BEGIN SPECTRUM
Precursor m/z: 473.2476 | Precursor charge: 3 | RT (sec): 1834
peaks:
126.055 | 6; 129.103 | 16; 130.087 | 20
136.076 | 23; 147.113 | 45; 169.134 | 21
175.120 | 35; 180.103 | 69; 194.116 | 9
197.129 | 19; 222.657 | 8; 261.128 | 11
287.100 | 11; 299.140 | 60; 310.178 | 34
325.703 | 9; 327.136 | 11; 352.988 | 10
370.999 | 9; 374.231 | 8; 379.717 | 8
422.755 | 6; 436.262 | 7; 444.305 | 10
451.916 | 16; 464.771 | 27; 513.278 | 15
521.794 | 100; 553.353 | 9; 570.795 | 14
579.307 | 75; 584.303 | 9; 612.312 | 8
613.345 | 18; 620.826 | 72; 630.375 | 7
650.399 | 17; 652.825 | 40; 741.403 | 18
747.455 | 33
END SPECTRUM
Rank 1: IM[Oxidation]DNGIQGELRR, 0.99
Modifications: oxidation on M2; Formula: C57H100N20O20S; Monoisotopic mass: 1416.7143 Da; Precursor error: +4.7 ppm; Backbone bonds with an ion: 9 of 11; Protein: Palmitoyltransferase ZDHHC5 (ZDHHC5, Q9C0B5); Location: 282-293; Organism: Homo sapiens; Neutral mass: 1416.721 Da
Explained peaks:
y1 175.12
b2-CH4SO 197.13
y3++ 222.66
b2 261.13
int DNG 287.10
y6++ 379.72
y7++ 436.26
y3 444.31
prec-CH4SO+++ 451.92
y8++ 464.77
y9-NH3++ 513.28
y9++ 521.79
y10-NH3++ 570.80
y10++ 579.31
y5-NH3 613.35
y11-CH4SO++ 620.83
y5 630.38
y11++ 652.83
y6-NH3 741.40

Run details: organism=Homo sapiens. Proteins were cut into peptides with trypsin. Ion dissociation was performed by HCD.